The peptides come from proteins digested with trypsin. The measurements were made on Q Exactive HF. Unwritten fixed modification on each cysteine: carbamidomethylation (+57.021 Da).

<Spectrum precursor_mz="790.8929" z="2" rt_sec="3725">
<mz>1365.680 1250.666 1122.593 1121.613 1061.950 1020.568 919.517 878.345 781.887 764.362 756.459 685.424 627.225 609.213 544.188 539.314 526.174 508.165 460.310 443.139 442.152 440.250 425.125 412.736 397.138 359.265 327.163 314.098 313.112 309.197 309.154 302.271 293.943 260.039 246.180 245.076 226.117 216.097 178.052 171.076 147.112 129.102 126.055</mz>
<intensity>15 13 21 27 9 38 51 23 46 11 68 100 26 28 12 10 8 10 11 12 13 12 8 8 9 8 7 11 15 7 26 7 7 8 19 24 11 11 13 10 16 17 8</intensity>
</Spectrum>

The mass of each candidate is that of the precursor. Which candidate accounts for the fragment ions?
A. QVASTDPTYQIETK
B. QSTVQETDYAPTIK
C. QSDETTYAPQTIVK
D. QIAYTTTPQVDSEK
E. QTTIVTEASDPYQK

Chosen: C (QSDETTYAPQTIVK). Number of matched b and y ions: 1 for A, 3 for B, 12 for C, 1 for D and 1 for E.

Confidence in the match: 0.99
Annotation:
ion	m/z
y1 +K	147.112
y2 +V	246.180
y3 +I	359.265
y4 +T	460.310
y6 +PQ	685.424
y7 +A	756.459
y8 +Y	919.517
y9 +T	1020.568
y10 +T	1121.613
y11 +E	1250.666
y12 +D	1365.680
b2 +QS	216.097
y1-18	129.102
b3-18	313.112
b3-17	314.098
b4-18	442.152
b4-17	443.139
b5-17	544.188
b8-18	878.345
prec-18^2+	781.887
internal PQ	226.117
internal DE	245.076
internal PQT-18	309.154
internal PQT	327.163
internal PQTI	440.250
internal PQTIV	539.314